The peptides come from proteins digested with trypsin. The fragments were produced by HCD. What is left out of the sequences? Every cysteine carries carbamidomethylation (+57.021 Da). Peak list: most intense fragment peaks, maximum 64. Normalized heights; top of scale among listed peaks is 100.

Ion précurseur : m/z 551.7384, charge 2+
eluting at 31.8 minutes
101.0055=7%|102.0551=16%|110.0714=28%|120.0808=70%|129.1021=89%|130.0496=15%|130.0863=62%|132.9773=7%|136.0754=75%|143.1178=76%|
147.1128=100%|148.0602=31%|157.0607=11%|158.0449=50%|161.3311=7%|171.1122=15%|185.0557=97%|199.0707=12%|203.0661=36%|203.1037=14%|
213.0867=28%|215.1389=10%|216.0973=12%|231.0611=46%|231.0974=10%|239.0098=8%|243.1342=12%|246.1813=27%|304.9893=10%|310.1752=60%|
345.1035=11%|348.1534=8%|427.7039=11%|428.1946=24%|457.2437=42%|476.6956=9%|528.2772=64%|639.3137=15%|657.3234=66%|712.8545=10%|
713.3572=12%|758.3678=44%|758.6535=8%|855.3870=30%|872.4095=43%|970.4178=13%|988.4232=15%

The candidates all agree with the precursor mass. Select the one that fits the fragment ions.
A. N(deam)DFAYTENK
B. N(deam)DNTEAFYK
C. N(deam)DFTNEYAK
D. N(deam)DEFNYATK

B

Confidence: near certain
Peak assignments: immonium E = 102.0551 | immonium F = 120.0808 | y1-H2O = 129.1021 | y1-NH3 = 130.0863 | immonium Y = 136.0754 | y1 = 147.1128 | a2 = 203.0661 | int(TE-CO) = 203.1037 | int(TE-H2O) = 213.0867 | int(NT) = 216.0973 | b2 = 231.0611 | int(TE) = 231.0974 | y2 = 310.1752 | b3 = 345.1035 | int(EAF) = 348.1534 | y7-H2O^2 = 427.7039 | y7-NH3^2 = 428.1946 | y3 = 457.2437 | y4 = 528.2772 | y5-H2O = 639.3137 | y5 = 657.3234 | y6 = 758.3678 | y7-NH3 = 855.3870 | y7 = 872.4095 | y8-NH3 = 970.4178